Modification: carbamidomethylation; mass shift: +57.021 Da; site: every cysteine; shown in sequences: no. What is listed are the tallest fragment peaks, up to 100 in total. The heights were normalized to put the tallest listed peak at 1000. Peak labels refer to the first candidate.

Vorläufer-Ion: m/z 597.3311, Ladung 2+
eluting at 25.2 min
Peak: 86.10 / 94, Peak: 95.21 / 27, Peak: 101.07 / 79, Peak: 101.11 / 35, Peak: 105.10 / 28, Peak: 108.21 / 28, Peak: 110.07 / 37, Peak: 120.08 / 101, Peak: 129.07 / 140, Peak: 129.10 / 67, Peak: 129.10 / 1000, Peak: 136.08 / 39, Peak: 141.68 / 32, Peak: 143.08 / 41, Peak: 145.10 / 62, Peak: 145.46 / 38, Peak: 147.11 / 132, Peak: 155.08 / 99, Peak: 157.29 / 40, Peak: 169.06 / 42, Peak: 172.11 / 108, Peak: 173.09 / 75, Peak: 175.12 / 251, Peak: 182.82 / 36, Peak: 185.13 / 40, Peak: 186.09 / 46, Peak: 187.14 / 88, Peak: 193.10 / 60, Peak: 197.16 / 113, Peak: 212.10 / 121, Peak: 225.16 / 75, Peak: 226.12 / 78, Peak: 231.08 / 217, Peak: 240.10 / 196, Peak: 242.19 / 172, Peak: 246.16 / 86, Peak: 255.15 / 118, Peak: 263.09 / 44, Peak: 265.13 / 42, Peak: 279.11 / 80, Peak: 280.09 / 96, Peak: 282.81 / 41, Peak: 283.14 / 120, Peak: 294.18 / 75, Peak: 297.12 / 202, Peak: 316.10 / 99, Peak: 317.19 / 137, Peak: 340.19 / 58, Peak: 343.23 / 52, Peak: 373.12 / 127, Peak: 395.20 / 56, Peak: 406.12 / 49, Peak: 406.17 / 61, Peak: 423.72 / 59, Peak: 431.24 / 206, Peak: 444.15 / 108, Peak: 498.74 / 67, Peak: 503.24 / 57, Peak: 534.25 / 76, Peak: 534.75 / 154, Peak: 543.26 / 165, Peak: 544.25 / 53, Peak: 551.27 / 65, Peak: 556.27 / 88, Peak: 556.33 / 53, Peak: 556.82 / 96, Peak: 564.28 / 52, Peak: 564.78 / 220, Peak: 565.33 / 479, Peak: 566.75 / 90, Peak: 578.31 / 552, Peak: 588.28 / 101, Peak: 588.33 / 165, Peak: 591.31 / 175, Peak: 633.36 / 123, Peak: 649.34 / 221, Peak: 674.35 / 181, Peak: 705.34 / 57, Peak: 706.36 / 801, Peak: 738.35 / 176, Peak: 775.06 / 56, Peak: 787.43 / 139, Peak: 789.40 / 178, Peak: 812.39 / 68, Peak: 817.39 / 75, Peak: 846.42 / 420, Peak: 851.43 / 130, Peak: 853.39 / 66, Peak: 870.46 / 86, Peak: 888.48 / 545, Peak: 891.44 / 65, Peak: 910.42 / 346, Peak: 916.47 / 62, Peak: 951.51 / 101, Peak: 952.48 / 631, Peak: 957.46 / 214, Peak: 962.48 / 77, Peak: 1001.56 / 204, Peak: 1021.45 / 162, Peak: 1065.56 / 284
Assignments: y1 = 175.12 | y5 = 591.31 | y6 = 738.35 | y7 = 851.43 | y8 = 952.48 | y9 = 1065.56 | b2 = 242.19 | b3 = 343.23 | y6-CH4SO = 674.35 | y7-CH4SO = 787.43 | y8-CH4SO = 888.48 | y9-CH4SO = 1001.56 | b2-NH3 = 225.16 | a1 = 101.11 | parent-CH4SO^2 = 565.33 | parent-H2O^2 = 588.33 | imm(L/I) = 86.10
Peptide: KLTLM[Oxidation]SESLR 99%
Elemental formula: C50H92N14O17S; Theoretical neutral mass: 1192.6486 Da; Mass error: -0.8 ppm; Matched intensity: 27%; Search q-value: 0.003; Source protein: succinate dehydrogenase (sdhA, A0A0S3UKA6); Taxon: Prevotella intermedia; Precursor neutral mass: 1192.648 Da; Residues whose order the peaks leave open: S6-L9

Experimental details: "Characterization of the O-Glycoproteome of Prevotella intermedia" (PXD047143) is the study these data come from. The sample was prepared from Prevotella intermedia ATCC 25611 = DSM 20706. Conditions of this sample: strain: ATCC 25611. The protease used was trypsin. Mass spectrometer: Orbitrap Fusion Lumos.